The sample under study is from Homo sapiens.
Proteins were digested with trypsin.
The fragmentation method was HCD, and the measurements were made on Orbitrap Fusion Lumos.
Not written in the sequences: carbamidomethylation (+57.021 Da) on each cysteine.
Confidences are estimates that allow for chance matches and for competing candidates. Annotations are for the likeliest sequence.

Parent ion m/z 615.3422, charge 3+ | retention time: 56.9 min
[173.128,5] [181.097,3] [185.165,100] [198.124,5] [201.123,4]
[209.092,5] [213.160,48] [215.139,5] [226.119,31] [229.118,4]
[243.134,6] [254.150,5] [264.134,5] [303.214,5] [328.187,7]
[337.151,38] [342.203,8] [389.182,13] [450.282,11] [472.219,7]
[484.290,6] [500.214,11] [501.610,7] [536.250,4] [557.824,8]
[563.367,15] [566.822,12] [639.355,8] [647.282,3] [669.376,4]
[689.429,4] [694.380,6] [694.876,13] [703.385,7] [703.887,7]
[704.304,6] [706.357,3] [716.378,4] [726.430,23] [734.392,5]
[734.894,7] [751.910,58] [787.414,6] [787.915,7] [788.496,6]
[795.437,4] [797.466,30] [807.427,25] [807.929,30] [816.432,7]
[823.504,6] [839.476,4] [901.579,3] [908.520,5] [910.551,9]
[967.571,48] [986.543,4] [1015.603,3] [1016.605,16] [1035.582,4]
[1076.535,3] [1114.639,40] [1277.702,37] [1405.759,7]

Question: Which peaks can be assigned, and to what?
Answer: y2 +RK 303.214; y3 +F 450.282; y4 +L 563.367; y5 +Y 726.430; y6 +A 797.466; y7 +L 910.551; y8 +G 967.571; y8(2+) 484.290; y9 +F 1114.639; y9(2+) 557.824; y10 +Y 1277.702; y10(2+) 639.355; y11 +Q 1405.759; y11(2+) 703.385; y12(2+) +P 751.910; y12(3+) 501.610; y13(2+) +E 816.432; b2 +VI 213.160; b3 +E 342.203; y11-NH3(2+) 694.876; y13-H2O(2+) 807.427; a2 185.165; internal PQ-CO 198.124; internal IE-CO 215.139; internal PQ 226.119; internal IE 243.134; internal PQY 389.182; internal PQYF 536.250; internal PQYFGL 706.357; y11(2+) M+1 703.887; y13-H2O(2+) M+1 807.929

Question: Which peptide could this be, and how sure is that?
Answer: VIEPQYFGLAYLFRK
Posterior probability: 99%